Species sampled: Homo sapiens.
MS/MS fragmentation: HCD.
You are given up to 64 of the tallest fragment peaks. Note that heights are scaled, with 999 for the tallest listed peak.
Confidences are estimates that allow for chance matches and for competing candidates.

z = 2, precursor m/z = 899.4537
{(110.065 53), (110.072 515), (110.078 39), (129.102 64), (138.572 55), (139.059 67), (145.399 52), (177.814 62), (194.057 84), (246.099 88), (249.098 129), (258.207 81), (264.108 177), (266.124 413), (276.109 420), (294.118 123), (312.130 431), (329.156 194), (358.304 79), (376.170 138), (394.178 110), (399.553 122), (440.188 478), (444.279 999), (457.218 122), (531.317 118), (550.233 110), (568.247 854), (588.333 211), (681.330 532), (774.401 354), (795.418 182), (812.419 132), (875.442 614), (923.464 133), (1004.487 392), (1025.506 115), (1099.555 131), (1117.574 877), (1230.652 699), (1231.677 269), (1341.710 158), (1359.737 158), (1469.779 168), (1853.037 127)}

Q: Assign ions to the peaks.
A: 110.072 imm. H; 129.102 y1-H2O; 266.124 internal HQ; 294.118 b3-H2O; 312.130 b3; 440.188 b4; 444.279 y4; 531.317 y5; 550.233 b5-H2O; 568.247 b5; 588.333 y6; 681.330 b6; 774.401 y8; 812.419 y15(2+); 875.442 y9; 923.464 b8; 1004.487 y10; 1099.555 y11-H2O; 1117.574 y11; 1230.652 y12

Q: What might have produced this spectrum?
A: SSHQQILETGEGSPSLK
How sure: 99%

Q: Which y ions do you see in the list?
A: y4, y5, y6, y8, y9, y10, y11, y12 and y15.